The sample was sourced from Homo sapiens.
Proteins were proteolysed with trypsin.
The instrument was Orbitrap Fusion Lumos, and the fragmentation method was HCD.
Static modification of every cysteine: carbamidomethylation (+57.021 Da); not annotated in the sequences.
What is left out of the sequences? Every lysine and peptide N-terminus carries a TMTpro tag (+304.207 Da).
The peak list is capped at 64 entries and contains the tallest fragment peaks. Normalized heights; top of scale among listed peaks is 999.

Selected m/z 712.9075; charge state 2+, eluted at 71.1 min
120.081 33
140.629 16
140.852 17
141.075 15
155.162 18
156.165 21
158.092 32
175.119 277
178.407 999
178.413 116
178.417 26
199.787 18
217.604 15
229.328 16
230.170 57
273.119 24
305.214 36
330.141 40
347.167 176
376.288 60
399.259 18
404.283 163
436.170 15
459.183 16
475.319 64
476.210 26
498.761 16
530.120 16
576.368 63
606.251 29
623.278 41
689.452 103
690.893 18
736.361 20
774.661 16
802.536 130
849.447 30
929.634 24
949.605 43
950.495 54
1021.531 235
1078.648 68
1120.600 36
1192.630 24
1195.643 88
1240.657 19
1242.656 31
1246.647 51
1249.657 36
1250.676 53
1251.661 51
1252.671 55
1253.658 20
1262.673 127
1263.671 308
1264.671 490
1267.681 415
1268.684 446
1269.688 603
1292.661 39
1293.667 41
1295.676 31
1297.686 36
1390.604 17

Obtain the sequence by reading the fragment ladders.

With m/z 712.9075 and charge 2+, the precursor has a neutral mass of 1423.800 Da.

Series: y; read from: C-terminus; start: water plus a proton (19.018):
y1 175.119: +156.101 = R
y3 347.167: +172.048 = tentatively D + G, order unknown
y4 476.210: +129.043 = E
y5 623.278: +147.068 = F
y6 736.361: +113.083 = L/I
y7 849.447: +113.086 = L/I
y8 950.495: +101.048 = T
y9 1021.531: +71.036 = A
Remaining mass between the last y ion and MH+: 403.28 = V with the terminal +304.21

b ladder, read from the N-terminal end, beginning with a proton (1.007):
b1 404.283: +403.276 = V with the terminal +304.21
b2 475.319: +71.036 = A
b3 576.368: +101.049 = T
b4 689.452: +113.084 = L/I
b5 802.536: +113.084 = L/I
b6 949.605: +147.069 = F
b7 1078.648: +129.043 = E
Last b -> MH+ - H2O (whole peptide): 328.15 = unidentified residues

Sequence with mass gaps: VATLLFE[172.048 Da]R. Each L may be isoleucine.

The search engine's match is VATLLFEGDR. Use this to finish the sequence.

Gap 172.048 -> GD (172.048)
The whole peptide comes to 1423.800 Da, against 1423.800 measured.

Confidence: 99%
Fragment matches: 120.081 immonium F | 158.092 y(1)-NH3 | 175.119 y(1) | 273.119 y(2)-NH3 | 305.214 cleaved tag | 330.141 y(3)-NH3 | 347.167 y(3) | 376.288 a(1) | 399.259 int(ATLL) | 404.283 b(1) | 459.183 y(4)-NH3 | 475.319 b(2) | 476.210 y(4) | 576.368 b(3) | 606.251 y(5)-NH3 | 623.278 y(5) | 689.452 b(4) | 736.361 y(6) | 802.536 b(5) | 849.447 y(7) | 949.605 b(6) | 950.495 y(8) | 1021.531 y(9) | 1078.648 b(7)